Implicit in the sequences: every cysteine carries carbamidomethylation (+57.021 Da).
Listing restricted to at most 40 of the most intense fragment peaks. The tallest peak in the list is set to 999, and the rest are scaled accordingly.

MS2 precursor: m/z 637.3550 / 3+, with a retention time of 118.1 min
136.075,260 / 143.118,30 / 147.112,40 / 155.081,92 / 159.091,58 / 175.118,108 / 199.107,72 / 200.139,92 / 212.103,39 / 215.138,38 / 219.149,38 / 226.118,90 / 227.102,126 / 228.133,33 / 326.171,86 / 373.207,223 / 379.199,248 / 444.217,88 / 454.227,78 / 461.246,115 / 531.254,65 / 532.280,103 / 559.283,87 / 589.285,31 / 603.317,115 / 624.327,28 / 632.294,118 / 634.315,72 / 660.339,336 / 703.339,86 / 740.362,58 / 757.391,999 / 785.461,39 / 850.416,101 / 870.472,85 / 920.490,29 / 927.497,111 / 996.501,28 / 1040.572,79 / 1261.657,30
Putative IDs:
* VGFPEVQIGILPGAAGTQR (almost certain, 99%)
Modified residues: none | Chemical formula: C86H140N24O25 | Mass error: +0.5 ppm | Explained intensity: 68% | Bonds covered: 10 of 18 | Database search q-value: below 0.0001 | Measured neutral mass: 1909.043 Da | Order not fixed by the main ion series: V1-Q7, G16-Q18
Ions assigned: y1 (175.118) | y4 (461.246) | y5 (532.280) | y6 (603.317) | y7 (660.339) | y8++ (379.199) | b7 (757.391) | b8 (870.472) | b9 (927.497) | b10 (1040.572) | y4-NH3 (444.217) | b7-NH3 (740.362) | int. PG (155.081) | int. PE-CO (199.107) | int. VQ-CO (200.139) | int. PGA (226.118) | int. PE (227.102) | int. VQ (228.133) | int. PEV (326.171) | int. PEVQ (454.227)

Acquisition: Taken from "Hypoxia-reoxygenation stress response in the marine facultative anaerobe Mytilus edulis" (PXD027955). Sample organism: Mytilus edulis. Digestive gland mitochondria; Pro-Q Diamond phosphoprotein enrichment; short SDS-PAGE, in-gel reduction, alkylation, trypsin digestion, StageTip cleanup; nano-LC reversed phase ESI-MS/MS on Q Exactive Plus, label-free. Experimental condition: material: digestive gland mitochondria; extract: phosphoprotein enrichment; treatment: normoxic control. The sample was digested using trypsin.